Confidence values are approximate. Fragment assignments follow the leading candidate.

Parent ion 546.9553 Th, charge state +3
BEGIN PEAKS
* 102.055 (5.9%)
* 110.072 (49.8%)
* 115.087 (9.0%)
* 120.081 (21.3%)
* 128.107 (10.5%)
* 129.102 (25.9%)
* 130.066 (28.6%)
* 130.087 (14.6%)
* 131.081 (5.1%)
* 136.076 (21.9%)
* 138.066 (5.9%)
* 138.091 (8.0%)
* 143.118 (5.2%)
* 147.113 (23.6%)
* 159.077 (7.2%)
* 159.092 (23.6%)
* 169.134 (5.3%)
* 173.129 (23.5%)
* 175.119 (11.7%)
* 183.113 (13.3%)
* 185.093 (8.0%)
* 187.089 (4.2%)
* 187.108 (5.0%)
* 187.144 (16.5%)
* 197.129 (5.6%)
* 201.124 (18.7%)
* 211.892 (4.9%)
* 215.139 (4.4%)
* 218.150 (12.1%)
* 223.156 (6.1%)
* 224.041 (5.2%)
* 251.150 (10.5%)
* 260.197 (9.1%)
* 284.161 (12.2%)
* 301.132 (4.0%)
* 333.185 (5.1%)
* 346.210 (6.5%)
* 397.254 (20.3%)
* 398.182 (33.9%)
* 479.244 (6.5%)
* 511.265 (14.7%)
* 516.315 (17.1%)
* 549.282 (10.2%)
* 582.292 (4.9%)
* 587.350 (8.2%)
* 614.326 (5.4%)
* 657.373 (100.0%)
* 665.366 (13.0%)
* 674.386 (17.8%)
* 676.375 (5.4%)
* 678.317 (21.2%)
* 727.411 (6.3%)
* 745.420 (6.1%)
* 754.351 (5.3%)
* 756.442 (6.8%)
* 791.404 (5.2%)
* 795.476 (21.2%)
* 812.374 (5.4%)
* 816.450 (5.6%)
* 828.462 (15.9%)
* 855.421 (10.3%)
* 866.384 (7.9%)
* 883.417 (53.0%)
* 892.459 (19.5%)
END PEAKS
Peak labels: {"y1 +K": 147.113, "y2 +I": 260.197, "y3 +H": 397.254, "y5 +PY": 657.373, "y6 +V": 756.442, "b7": 812.374, "b8 +A": 883.417, "y1-H2O": 129.102, "y1-NH3": 130.087, "b7-NH3 2+": 398.182, "b8-NH3": 866.384, "a8": 855.421, "internal VP-CO": 169.134, "internal PS": 185.093, "internal VP": 197.129, "internal HI-CO": 223.156, "internal HI": 251.150, "internal YH": 301.132, "internal PYHI": 511.265, "imm H": 110.072, "imm Y": 136.076, "imm W": 159.092}
Best hit: NGNRPSWAVPYHIK
Reliability: highly likely, 90%
Mods: none
Chemical formula: C75H111N23O19
Calculated monoisotopic mass: 1637.8427 Da
Precursor mass error: +0.9 ppm
Intensity explained: 51%
Cleavages seen: 6 of 13
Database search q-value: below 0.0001
Precursor neutral mass: 1637.844 Da
Order not shown by the fragments: N1-W7, P10-Y11

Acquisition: The sample under study is from Bacillus subtilis subsp. subtilis str. 168. Sample details: strain: 168. Protein cleavage by trypsin. Acquisition was done on Q Exactive.